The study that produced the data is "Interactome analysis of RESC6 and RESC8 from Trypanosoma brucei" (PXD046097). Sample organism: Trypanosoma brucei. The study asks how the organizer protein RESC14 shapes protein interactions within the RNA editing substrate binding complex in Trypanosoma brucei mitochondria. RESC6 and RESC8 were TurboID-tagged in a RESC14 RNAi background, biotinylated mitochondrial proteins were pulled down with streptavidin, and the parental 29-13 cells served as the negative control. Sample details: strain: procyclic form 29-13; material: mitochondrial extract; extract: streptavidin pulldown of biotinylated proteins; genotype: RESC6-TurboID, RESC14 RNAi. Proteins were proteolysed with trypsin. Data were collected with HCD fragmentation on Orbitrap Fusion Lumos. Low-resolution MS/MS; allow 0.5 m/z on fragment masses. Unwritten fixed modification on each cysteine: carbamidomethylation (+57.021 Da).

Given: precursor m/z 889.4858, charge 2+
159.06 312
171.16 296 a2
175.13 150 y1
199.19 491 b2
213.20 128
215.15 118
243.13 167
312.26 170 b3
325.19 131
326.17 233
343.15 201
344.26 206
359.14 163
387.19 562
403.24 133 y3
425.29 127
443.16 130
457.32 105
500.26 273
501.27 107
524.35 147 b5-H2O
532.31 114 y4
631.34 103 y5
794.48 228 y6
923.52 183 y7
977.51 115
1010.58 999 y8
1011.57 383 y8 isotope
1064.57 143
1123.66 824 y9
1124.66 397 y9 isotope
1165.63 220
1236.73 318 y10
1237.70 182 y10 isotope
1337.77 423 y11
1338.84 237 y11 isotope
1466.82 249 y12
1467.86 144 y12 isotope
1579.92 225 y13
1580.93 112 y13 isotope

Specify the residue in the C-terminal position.
Residue: arginine (R).

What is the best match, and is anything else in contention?
VVLETLISEYVEVER
Posterior probability: 99%

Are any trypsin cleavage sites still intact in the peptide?
None present.

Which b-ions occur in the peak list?
b2 and b3.

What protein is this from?
Acetyl-CoA carboxylase, putative (Tb08.10K10.720, Q57YR7), residues 838 to 852.